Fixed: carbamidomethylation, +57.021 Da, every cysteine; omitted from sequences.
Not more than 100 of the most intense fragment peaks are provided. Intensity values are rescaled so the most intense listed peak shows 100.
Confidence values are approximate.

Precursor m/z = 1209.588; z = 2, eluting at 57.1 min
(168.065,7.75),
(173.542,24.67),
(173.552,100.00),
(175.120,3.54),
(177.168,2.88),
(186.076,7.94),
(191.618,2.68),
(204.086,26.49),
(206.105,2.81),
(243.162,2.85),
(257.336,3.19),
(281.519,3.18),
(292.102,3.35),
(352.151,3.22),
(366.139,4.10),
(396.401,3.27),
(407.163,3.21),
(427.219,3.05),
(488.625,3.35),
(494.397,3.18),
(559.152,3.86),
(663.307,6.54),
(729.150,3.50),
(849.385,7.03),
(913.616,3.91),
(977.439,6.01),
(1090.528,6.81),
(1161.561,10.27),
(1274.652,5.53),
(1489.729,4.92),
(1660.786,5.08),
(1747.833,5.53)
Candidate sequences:
  SNELNLSGNSGALALQWSSGEQR [fairly high]
Modified residues: none
Chemical formula: C100H160N32O38
Matched intensity: 22%
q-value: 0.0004
Protein: Protein mono-ADP-ribosyltransferase PARP9 (Parp9, Q8CAS9)
Residues: 492-514
Protein's organism: Mus musculus
Observed mass: 2417.161 Da
Ion assignments: 175.120 y(1); 663.307 y(6); 849.385 y(7); 977.439 y(8); 1090.528 y(9); 1161.561 y(10); 1274.652 y(11); 1489.729 y(14); 1660.786 y(16); 1747.833 y(17)

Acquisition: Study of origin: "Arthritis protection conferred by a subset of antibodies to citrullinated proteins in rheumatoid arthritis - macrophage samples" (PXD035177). Sample source (organism): Mus musculus. Sample details: material: macrophage protein extract; treatment: LPS stimulation overnight; dose: 500 ng/ml LPS; extract: immunoprecipitation with biotinylated monoclonal antibody. Digestion: trypsin. Recorded with HCD fragmentation (instrument: Orbitrap Fusion Lumos).